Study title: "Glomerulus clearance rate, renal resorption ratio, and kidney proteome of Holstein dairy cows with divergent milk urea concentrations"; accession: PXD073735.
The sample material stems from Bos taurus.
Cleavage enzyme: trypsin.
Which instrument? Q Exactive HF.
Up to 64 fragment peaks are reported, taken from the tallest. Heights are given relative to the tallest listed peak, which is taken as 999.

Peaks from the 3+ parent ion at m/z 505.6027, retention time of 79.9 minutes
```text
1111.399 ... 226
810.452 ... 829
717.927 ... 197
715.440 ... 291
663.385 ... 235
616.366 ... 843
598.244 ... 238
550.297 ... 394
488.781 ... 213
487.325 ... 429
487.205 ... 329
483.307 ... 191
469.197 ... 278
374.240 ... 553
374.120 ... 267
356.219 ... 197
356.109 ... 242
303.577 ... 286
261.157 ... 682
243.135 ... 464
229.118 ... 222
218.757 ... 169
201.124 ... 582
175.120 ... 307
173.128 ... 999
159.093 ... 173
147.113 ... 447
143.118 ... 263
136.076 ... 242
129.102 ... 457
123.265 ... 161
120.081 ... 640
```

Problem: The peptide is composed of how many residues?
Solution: The peptide is 13 residues long.

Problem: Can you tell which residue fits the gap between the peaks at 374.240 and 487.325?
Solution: Subtraction gives 113.085, which matches the residue mass of leucine or isoleucine (L/I) (113.084).

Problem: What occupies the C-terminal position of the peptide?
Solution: Residue: lysine (K).

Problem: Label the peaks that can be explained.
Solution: 147.113 y1 | 261.157 y2 | 374.240 y3 | 487.325 y4 | 616.366 y5 | 715.440 y6 | 374.120 b3 | 487.205 b4 | 129.102 y1-H2O | 356.109 b3-H2O | 469.197 b4-H2O | 356.219 int EIL

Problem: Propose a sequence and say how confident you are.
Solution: {"EDEILEAVEIINK": "99%"}

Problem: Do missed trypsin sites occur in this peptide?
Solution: It has none.

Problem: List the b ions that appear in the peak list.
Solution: b3 and b4.